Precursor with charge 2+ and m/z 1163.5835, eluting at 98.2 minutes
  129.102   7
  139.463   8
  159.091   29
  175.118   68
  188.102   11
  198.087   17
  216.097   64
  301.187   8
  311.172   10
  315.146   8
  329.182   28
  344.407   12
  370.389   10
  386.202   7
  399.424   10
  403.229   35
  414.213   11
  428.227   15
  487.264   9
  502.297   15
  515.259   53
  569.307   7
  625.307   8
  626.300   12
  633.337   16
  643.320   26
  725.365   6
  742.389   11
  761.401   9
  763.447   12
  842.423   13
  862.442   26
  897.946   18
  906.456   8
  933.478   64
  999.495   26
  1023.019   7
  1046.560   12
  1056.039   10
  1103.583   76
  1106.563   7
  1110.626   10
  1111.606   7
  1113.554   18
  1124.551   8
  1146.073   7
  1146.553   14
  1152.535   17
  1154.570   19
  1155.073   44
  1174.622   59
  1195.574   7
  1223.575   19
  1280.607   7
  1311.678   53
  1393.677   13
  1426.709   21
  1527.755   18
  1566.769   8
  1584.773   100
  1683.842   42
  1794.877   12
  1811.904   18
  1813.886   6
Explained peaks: 175.118 = y1 +R | 403.229 = y3 +VE | 502.297 = y4 +V | 633.337 = y5 +M | 761.401 = y6 +Q | 862.442 = y7 +T | 933.478 = y8 +A | 1046.560 = y9 +I | 1103.583 = y10 +G | 1174.622 = y11 +A | 1311.678 = y12 +H | 1426.709 = y13 +D | 1527.755 = y14 +T | 1584.773 = y15 +G | 1683.842 = y16 +V | 842.423 = y16²⁺ | 1811.904 = y17 +Q | 906.456 = y17²⁺ | 999.495 = y18²⁺ +W | 1056.039 = y19²⁺ +L | 1106.563 = y20²⁺ +T | 216.097 = b2 +NT | 329.182 = b3 +L | 515.259 = b4 +W | 643.320 = b5 +Q | 742.389 = b6 +V | 1152.535 = b10 | 1223.575 = b11 +A | 1280.607 = b12 +G | 1393.677 = b13 +I | 386.202 = y3-NH3 | 1566.769 = y15-H2O | 1794.877 = y17-NH3 | 897.946 = y17-NH3²⁺ | 198.087 = b2-H2O | 311.172 = b3-H2O | 625.307 = b5-H2O | 725.365 = b6-NH3 | 188.102 = a2 | 301.187 = a3 | 487.264 = a4 | 1124.551 = a10 | 1195.574 = a11 | 1154.570 = prec-H2O²⁺ | 1155.073 = prec-NH3²⁺ | 315.146 = int. WQ | 414.213 = int. WQV | 428.227 = int. LWQ | 159.091 = Imm-W
Assignment: NTLWQVGTDHAGIATQMVVER
Assignment confidence: 0.99
Modifications: none
Calculated mass: 2325.1536 Da
Error: -0.5 ppm
Bond coverage: 19 of 20
Precursor neutral mass: 2325.152 Da
Order not fixed by the main ion series: V19-E20

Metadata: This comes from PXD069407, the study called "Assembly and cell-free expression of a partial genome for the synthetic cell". A multicistronic plasmid carrying several genes relevant to a synthetic cell, forming a partial minimal genome, was expressed in the recombinant PURE cell-free system. The sample: material: cell-free expression reaction (PURE system); time: 16 h at 37 °C; extract: tryptic digest. The protease here was trypsin. Note that the instrument was Q Exactive.